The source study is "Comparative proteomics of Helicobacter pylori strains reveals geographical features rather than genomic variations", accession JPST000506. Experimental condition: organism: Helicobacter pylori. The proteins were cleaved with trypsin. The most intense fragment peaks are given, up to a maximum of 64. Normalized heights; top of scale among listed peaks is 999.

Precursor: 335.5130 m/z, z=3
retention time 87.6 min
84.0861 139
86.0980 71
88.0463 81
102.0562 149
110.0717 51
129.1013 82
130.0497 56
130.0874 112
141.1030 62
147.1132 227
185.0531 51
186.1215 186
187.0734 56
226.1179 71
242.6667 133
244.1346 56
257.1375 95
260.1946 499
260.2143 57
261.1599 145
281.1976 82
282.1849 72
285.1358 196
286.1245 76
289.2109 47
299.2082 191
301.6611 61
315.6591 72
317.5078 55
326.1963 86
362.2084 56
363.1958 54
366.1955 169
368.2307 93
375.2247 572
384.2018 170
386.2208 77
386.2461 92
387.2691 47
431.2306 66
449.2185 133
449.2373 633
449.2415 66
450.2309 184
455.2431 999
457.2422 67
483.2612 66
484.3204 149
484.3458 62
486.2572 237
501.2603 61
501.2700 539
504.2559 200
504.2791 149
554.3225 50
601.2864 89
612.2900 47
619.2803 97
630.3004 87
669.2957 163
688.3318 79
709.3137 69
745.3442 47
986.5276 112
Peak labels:
* 375.2247 = y3
* 501.2700 = b4
* 260.1946 = y2
* 486.2572 = y4-18
* 147.1132 = y1
* 299.2082 = b2
* 186.1215 = b1
* 102.0562 = immonium E
* 130.0874 = y1-17
* 368.2307 = b3-18
* 386.2461 = b3
* 601.2864 = y5-18
* 630.3004 = b5
* 129.1013 = y1-18
* 281.1976 = b2-18
* 282.1849 = b2-17
* 315.6591 = b5^2+
* 86.0980 = immonium L/I
* 483.2612 = b4-18
* 141.1030 = b2-18^2+
* 612.2900 = b5-18
* 745.3442 = b6
Peptide: (cam)-KLSDEDIK 65%; else K(cam)LSDEDIK 25%
Source protein: Cytochrome c-553 (HP_1227, O25825)
Protein positions: 79-86
Organism: Helicobacter pylori